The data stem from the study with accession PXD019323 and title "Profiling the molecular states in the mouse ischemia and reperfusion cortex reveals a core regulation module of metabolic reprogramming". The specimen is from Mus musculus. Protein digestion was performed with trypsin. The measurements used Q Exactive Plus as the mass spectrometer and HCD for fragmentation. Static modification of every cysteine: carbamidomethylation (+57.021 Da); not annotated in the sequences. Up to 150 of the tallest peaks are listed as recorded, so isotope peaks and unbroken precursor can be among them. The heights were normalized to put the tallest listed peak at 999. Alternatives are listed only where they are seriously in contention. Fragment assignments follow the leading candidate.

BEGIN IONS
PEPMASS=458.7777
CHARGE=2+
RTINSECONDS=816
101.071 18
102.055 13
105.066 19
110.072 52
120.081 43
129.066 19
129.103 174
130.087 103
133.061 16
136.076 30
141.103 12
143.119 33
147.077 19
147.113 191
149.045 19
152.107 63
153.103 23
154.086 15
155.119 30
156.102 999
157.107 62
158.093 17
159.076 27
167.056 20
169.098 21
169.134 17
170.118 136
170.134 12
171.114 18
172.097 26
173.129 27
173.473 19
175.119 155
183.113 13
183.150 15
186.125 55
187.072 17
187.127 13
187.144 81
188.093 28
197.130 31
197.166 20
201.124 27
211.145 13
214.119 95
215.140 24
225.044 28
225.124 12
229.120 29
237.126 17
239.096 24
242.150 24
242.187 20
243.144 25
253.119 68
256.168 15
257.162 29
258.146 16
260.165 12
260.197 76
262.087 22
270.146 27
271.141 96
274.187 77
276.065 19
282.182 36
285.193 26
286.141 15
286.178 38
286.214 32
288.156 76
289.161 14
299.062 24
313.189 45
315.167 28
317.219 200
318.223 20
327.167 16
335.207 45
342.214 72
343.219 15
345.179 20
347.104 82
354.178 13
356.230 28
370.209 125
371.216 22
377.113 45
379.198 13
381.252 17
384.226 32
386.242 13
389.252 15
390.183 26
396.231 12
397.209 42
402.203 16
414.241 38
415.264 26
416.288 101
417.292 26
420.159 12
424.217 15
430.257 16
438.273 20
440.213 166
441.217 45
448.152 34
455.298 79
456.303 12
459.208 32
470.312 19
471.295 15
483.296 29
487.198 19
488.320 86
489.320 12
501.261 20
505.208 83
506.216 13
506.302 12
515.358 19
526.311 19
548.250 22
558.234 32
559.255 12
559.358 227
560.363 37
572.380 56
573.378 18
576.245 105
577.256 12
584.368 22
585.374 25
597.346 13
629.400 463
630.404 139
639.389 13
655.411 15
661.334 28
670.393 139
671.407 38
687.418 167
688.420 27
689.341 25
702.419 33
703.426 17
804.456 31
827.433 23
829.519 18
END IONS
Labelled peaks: 147.113 y1, 260.197 y2, 317.219 y3, 416.288 y4, 515.358 y5, 572.380 y6, 629.400 y7, 829.519 y8, 415.264 y8(2+), 288.156 b2, 345.179 b3, 402.203 b4, 501.261 b5, 129.103 y1-H2O, 130.087 y1-NH3, 242.187 y2-H2O, 270.146 b2-H2O, 327.167 b3-H2O, 260.165 a2, 214.119 int GGV, 256.168 int GVV, 313.189 int GGVV, 315.167 int K[Lactyl]GG, 289.161 b2 isotope, 318.223 y3 isotope, 417.292 y4 isotope, 630.404 y7 isotope
Peptide: SK[Lactyl]GGVVGIK
Estimated confidence: 0.75